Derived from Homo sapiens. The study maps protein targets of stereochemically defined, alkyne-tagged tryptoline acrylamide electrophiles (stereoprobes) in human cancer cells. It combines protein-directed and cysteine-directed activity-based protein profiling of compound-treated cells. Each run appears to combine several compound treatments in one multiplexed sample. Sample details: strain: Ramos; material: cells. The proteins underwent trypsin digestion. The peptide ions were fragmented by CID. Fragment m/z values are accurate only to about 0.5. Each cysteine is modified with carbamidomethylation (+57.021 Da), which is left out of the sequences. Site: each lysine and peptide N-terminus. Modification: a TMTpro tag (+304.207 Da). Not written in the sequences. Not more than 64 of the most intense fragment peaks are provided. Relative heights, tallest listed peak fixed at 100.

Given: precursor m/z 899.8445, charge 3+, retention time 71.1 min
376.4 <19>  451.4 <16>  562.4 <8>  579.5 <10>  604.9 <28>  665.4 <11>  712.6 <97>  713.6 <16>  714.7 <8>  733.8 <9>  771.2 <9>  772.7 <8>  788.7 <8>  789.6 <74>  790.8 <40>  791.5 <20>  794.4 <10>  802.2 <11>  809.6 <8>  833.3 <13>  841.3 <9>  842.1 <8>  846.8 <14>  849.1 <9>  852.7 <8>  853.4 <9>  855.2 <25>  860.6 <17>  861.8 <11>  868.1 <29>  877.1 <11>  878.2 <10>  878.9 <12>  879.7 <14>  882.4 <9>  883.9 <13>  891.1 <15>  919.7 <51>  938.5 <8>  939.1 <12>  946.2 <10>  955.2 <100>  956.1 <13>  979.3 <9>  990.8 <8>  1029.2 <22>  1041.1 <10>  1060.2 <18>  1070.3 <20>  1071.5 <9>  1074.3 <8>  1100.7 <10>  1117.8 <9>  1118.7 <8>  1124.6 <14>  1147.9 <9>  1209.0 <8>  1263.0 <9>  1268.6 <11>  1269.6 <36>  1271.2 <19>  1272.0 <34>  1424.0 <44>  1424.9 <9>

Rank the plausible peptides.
{"KGWLDQEDQEAPLQK": "very high"}

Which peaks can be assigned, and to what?
y1+ at 451.4 | y2-NH3+ at 562.4 | y2+ at 579.5 | b5++ at 604.9 | b7++ at 733.8 | y4+ at 789.6 | y4+ isotope at 790.8 | b9++ at 855.2 | y5+ at 860.6 | b10++ at 919.7 | b11-H2O++ at 946.2 | b11++ at 955.2 | b13++ at 1060.2 | y7+ at 1117.8 | y7+ isotope at 1118.7

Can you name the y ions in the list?
y1, y2, y4, y5 and y7.

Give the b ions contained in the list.
b5, b7, b9, b10, b11 and b13.

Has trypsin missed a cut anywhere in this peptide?
Missed cleavages: 1; C-terminal to K1.